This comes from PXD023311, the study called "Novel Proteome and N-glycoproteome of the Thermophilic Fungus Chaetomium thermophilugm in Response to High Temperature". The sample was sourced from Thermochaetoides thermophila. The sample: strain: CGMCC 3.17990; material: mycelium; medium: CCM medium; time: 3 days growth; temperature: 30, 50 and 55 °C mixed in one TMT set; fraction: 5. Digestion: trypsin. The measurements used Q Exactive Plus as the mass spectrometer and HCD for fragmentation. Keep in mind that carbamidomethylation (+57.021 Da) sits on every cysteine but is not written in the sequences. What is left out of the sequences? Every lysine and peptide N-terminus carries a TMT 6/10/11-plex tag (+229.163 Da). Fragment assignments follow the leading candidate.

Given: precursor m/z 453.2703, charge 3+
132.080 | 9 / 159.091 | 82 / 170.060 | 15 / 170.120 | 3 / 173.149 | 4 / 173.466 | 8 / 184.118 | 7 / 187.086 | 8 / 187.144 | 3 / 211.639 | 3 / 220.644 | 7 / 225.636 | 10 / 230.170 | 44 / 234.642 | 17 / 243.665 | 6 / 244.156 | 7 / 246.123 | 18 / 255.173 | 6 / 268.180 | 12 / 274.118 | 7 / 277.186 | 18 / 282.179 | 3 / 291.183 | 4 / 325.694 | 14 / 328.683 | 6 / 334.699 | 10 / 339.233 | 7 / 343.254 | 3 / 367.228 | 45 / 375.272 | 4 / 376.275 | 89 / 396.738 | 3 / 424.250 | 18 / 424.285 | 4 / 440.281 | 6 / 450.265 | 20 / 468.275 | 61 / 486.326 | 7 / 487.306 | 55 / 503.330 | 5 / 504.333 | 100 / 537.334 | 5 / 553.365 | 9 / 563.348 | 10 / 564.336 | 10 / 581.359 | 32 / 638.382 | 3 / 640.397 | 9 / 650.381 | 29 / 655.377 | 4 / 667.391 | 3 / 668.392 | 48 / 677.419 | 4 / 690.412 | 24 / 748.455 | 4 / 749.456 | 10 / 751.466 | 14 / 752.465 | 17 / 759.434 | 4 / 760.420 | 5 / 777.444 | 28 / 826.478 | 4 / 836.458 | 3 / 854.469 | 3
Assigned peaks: y1 +K = 376.275, y2 +Q = 504.333, y3 +W = 690.412, y4 +S = 777.444, b1 +H = 367.228, b1^2 = 184.118, b2 +T = 468.275, b2^2 = 234.642, b3 +L = 581.359, b3^2 = 291.183, b4 +S = 668.392, b4^2 = 334.699, b5 +W = 854.469, y2-18 = 486.326, y2-17 = 487.306, y2-17^2 = 244.156, y4-18 = 759.434, y4-17 = 760.420, b2-18 = 450.265, b2-18^2 = 225.636, b3-18 = 563.348, b3-18^2 = 282.179, b4-18 = 650.381, b4-18^2 = 325.694, b5-18 = 836.458, a1 = 339.233, a2 = 440.281, a3 = 553.365, a4 = 640.397, a5 = 826.478, int(SW-28) = 246.123, int(SW) = 274.118, imm(W) = 159.091, whole tag = 230.170
First choice: HTLSWQK
Assignment confidence: 0.99
Modifications: only the fixed ones
Formula: C57[13C]8H102N14[15N]2O15
Calculated mass: 1356.7920 Da
Precursor error: -2.1 ppm
Cleavages seen: 6 of 6
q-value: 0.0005
Protein match: Succinate dehydrogenase [ubiquinone] flavoprotein subunit, mitochondrial (CTHT_0057970, G0SCP6)
Precursor neutral mass: 1356.789 Da